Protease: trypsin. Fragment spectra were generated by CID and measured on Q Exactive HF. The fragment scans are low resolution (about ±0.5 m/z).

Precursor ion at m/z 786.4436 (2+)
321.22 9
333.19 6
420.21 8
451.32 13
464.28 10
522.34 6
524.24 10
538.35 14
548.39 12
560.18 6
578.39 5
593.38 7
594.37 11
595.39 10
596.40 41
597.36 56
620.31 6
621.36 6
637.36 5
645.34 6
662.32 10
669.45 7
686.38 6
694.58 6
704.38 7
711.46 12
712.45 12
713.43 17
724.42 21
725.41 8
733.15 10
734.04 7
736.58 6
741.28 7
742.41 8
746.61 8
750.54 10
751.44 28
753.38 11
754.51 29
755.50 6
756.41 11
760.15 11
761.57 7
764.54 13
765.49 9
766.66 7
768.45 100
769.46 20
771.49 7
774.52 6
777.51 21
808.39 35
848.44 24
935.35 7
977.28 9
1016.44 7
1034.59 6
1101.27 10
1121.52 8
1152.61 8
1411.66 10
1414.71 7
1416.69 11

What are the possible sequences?
[TMTpro]-DELADSVSK[TMTpro]
Estimated confidence: 0.99

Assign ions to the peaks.
- b1, 420.21
- y1, 451.32
- y2, 538.35
- y3-NH3, 620.31
- y3, 637.36
- b3-NH3, 645.34
- b3, 662.32
- y4, 724.42
- y4 iso1, 725.41
- prec-H2O++, 777.51
- b5, 848.44
- b6, 935.35
- b7-H2O, 1016.44
- b7, 1034.59
- b8, 1121.52
- y8, 1152.61

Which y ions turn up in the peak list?
y1, y2, y3, y4 and y8.

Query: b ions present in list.
b1, b3, b5, b6, b7 and b8.

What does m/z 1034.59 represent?
The ion observed at m/z 1034.59 is b7. It represents the first 7 residues (DELADSV), charge 1+.

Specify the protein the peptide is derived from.
Centrosomal protein of 290 kDa (CEP290, O15078), residues 1120 to 1128.